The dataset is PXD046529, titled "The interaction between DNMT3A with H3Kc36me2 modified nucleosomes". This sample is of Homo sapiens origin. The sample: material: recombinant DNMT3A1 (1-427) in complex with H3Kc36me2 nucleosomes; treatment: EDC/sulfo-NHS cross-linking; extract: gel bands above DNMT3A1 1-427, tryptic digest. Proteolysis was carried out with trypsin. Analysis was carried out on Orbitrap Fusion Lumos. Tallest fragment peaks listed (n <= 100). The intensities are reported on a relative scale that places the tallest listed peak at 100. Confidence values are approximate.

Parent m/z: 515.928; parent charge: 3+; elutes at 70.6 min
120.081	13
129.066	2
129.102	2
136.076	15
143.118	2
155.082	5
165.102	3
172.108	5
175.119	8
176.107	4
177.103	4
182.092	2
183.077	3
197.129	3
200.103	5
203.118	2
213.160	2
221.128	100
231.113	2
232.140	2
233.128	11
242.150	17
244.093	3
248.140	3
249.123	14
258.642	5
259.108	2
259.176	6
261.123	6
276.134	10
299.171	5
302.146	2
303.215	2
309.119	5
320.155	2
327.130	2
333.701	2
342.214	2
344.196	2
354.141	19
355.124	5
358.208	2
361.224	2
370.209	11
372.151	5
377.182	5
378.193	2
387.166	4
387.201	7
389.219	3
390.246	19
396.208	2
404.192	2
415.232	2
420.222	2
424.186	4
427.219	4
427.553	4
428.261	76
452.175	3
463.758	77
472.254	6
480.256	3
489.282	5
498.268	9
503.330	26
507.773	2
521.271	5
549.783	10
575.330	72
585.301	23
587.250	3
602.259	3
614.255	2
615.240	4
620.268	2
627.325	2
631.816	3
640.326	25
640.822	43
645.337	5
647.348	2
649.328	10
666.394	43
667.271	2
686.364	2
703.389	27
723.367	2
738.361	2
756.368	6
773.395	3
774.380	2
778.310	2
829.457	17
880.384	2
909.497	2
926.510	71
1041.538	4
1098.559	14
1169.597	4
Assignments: 175.12 -> y1+ +R | 303.22 -> y2+ +K | 390.25 -> y3+ +S | 503.33 -> y4+ +I | 666.39 -> y5+ +Y | 333.70 -> y5++ | 829.46 -> y6+ +Y | 415.23 -> y6++ | 926.51 -> y7+ +P | 463.76 -> y7++ | 1041.54 -> y8+ +D | 521.27 -> y8++ | 1098.56 -> y9+ +G | 549.78 -> y9++ | 1169.60 -> y10+ +A | 585.30 -> y10++ | 649.33 -> y11++ +Q | 249.12 -> b2+ +TF | 377.18 -> b3+ +Q | 620.27 -> b6+ +AGD | 880.38 -> b8+ +PY | 640.33 -> y11-H2O++ | 640.82 -> y11-NH3++ | 231.11 -> b2-H2O+ | 602.26 -> b6-H2O+ | 221.13 -> a2+ | 129.07 -> internal AG | 172.11 -> internal QA-CO | 200.10 -> internal QA | 233.13 -> internal PY-CO | 244.09 -> internal AGD | 248.14 -> internal FQ-CO | 261.12 -> internal PY | 276.13 -> internal FQ | 372.15 -> internal QAGD | 404.19 -> internal FQAG | 424.19 -> internal PYY | 120.08 -> Imm-F | 136.08 -> Imm-Y
Possible identities:
#1 TFQAGDPYYISKR 0.99
Mods: none; Molecular formula: C71H104N18O21; Calculated mass: 1544.7623 Da; Cleavages seen: 11 of 12; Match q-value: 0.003; Precursor neutral mass: 1544.762 Da; Cleavage: one end was not made by the enzyme; Residues whose order the peaks leave open: T1-F2